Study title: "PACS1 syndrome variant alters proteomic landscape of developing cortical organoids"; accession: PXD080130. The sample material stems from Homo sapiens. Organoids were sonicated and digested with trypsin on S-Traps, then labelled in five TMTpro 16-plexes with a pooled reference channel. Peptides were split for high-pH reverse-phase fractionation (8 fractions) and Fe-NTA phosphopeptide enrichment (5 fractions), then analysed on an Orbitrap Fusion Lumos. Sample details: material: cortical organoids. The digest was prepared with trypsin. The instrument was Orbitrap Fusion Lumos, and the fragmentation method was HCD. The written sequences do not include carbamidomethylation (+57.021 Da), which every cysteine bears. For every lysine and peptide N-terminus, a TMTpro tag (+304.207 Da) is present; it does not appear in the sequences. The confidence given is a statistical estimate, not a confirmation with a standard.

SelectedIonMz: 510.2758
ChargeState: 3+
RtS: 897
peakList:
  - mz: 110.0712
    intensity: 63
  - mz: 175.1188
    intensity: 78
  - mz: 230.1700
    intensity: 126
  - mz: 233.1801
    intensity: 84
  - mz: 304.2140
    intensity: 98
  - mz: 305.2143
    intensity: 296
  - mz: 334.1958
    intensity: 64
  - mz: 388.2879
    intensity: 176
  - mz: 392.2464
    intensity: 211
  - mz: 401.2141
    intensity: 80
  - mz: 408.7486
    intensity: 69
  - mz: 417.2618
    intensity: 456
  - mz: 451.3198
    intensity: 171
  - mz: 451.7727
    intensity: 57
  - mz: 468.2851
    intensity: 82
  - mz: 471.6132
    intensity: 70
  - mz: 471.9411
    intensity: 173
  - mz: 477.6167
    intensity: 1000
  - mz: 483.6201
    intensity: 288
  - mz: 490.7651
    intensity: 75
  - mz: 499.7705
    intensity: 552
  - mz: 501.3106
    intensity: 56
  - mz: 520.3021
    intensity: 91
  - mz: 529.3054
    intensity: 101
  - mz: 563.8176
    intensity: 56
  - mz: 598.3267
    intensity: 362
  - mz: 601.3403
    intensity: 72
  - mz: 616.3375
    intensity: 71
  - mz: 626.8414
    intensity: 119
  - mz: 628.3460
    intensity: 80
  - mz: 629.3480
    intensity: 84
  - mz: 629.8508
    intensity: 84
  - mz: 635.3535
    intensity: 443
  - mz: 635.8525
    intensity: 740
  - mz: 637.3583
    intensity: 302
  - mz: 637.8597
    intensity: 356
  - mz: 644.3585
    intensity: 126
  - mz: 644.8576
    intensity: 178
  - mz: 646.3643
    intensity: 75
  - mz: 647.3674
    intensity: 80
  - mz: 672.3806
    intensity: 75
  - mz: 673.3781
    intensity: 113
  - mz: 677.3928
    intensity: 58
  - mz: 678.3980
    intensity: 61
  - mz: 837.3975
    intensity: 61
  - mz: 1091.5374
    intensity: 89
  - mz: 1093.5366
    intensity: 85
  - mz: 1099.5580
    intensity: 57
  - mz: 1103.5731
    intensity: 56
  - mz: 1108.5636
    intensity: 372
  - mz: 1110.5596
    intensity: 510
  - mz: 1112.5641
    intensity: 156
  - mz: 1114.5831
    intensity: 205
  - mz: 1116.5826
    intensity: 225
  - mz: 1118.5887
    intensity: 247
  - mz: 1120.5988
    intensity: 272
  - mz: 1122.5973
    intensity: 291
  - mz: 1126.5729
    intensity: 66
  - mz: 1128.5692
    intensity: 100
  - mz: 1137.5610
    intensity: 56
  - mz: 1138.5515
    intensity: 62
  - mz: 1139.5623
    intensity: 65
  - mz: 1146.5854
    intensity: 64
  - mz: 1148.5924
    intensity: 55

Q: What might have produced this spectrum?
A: SHS[Phospho]PERK
Match confidence: near certain, 99%

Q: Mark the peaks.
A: 451.32 [y1] | 304.21 [y2^2+] | 417.26 [y4^2+] | 392.25 [b1] | 529.31 [b2] | 408.75 [y4-NH3^2+] | 451.77 [y5-H3PO4^2+] | 520.30 [y6-H3PO4^2+] | 598.33 [b3-H3PO4] | 490.77 [b6-H3PO4^2+] | 501.31 [a2] | 477.62 [prec-H3PO4^3+] | 110.07 [H immonium] | 305.21 [cleaved tag]

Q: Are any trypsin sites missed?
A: 1, on the C-terminal side of R6.

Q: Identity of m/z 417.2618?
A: You are looking at y4^2+ at m/z 417.2618, which corresponds to the last 4 residues (PERK), charge 2+.

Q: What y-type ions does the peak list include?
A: y1, y2 and y4.

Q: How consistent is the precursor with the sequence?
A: By calculation the m/z is 510.2758, which means an error of 0.0 ppm.